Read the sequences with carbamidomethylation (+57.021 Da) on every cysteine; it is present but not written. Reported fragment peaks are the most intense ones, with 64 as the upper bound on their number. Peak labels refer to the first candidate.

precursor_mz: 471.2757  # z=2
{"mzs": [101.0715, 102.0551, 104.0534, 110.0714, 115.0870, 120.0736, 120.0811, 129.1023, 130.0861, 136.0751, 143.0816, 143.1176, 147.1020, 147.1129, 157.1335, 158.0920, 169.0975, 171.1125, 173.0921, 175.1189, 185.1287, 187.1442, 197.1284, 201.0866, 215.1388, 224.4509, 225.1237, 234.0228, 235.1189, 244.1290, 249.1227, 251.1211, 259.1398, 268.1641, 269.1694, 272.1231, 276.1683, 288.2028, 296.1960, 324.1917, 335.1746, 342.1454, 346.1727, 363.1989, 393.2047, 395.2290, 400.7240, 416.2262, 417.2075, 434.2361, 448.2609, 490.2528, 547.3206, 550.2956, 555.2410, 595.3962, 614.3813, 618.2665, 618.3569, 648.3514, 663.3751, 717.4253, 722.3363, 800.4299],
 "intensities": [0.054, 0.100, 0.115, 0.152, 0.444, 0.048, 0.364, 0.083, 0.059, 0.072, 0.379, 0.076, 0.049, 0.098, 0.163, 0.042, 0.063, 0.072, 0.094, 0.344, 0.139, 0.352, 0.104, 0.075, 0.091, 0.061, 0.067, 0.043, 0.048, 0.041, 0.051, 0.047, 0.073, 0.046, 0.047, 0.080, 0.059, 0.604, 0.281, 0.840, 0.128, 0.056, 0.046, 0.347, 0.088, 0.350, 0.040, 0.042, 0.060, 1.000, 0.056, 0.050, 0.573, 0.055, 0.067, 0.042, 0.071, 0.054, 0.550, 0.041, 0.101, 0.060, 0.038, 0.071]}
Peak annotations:
| m/z | ion |
|---|---|
| 175.1189 | y1 |
| 276.1683 | y2 |
| 363.1989 | y3 |
| 434.2361 | y4 |
| 547.3206 | y5 |
| 618.3569 | y6 |
| 717.4253 | y7 |
| 225.1237 | b2 |
| 324.1917 | b3 |
| 395.2290 | b4 |
| 158.0920 | y1-17 |
| 259.1398 | y2-17 |
| 346.1727 | y3-17 |
| 416.2262 | y4-18 |
| 417.2075 | y4-17 |
| 197.1284 | a2 |
| 296.1960 | a3 |
| 143.1176 | internal VA-28 |
| 157.1335 | internal AL-28 |
| 171.1125 | internal VA |
| 185.1287 | internal AL |
| 101.0715 | imm. Q |
Best hit: [Gln->pyro-Glu]-QLVALASTR
P(correct): 99%
Modified residues: cyclisation to pyroglutamate on the N-terminus; Elemental formula: C41H72N12O13; Calculated mass: 940.5342 Da; Intensity explained: 53%; Source protein: Uncharacterized protein (CHLRE_11g468850v5, A0A2K3D882); Residues: 139-147; Order taken from the database: Q1-L2

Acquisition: Taxon: Chlamydomonas reinhardtii. Recorded for this sample: strain: 21gr (CC-1690, mt+); genotype: wild type; material: cilia. Digest: trypsin. Instrument: Q Exactive HF, HCD.